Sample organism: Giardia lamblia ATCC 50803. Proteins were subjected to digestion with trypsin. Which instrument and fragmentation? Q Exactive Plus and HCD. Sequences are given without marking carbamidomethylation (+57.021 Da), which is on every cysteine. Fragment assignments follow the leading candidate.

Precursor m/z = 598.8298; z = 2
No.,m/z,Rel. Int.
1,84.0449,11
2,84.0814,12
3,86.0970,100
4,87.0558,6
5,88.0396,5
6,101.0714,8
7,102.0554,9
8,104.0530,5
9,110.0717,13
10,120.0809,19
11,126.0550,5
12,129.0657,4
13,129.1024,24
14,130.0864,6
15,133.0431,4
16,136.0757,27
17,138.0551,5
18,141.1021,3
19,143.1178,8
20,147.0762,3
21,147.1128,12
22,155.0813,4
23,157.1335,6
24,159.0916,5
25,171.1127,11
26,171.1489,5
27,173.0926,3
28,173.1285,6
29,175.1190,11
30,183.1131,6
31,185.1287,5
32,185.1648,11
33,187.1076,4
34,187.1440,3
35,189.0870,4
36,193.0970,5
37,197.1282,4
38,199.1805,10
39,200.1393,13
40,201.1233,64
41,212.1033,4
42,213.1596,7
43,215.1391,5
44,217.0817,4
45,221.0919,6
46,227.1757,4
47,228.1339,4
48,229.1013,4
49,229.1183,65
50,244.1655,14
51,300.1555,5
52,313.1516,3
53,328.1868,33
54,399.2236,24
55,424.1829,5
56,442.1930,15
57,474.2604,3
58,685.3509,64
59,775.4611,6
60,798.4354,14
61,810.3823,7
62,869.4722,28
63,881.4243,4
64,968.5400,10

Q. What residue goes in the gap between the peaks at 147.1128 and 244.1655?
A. It works out to 97.0527, which fits proline (P) (residue mass 97.0528).

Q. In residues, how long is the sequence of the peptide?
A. Residue count: 11.

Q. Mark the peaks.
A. 147.11: y1 +K | 244.17: y2 +P | 474.26: y4 +TE | 685.35: y6 +PN | 798.44: y7 +I | 869.47: y8 +A | 968.54: y9 +V | 229.12: b2 +DL | 328.19: b3 +V | 399.22: b4 +A | 129.10: y1-18 | 130.09: y1-17 | 88.04: a1 | 201.12: a2 | 143.12: int(VA-28) | 157.13: int(AI-28) | 171.11: int(VA) | 185.13: int(AI) | 185.16: int(LV-28) | 212.10: int(PN) | 213.16: int(LV) | 313.15: int(PNT) | 442.19: int(PNTE) | 84.04: imm. E-18 | 84.08: imm. K-17 | 86.10: imm. L/I | 87.06: imm. N | 102.06: imm. E

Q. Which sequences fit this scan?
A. DLVAIPNTEPK
Confidence: near certain, 99%